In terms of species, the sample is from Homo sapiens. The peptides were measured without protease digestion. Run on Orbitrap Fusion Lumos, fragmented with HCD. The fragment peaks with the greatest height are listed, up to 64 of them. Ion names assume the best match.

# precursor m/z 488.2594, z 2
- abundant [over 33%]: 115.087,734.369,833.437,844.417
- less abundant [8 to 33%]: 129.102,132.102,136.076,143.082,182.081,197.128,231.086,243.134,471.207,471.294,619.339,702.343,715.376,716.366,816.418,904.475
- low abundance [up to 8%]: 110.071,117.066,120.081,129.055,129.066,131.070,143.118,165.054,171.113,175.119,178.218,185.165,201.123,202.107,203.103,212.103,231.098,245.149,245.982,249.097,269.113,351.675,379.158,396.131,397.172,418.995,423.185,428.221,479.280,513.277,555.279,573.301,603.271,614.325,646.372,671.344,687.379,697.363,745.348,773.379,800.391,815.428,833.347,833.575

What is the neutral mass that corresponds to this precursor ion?
From (m/z − 1.00728) × 2 we get 974.504 Da.

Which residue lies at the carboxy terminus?
L/I, that is, leucine or isoleucine.

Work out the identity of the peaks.
132.102 is y1 +L, 619.339 is y5, 734.369 is y6 +D, 833.437 is y7 +V, 904.475 is y8 +A, 143.082 is b2 +AA, 513.277 is b5 +VDR, 614.325 is b6 +T, 715.376 is b7 +T, 844.417 is b8 +E, 243.134 is y2-H2O, 815.428 is y7-H2O, 816.418 is y7-NH3, 697.363 is b7-H2O, 115.087 is a2, 687.379 is a7, 143.118 is int(AV-CO), 171.113 is int(AV), 203.103 is int(TT), 231.098 is int(TE)

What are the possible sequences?
#1 AAVDRTTEL	firm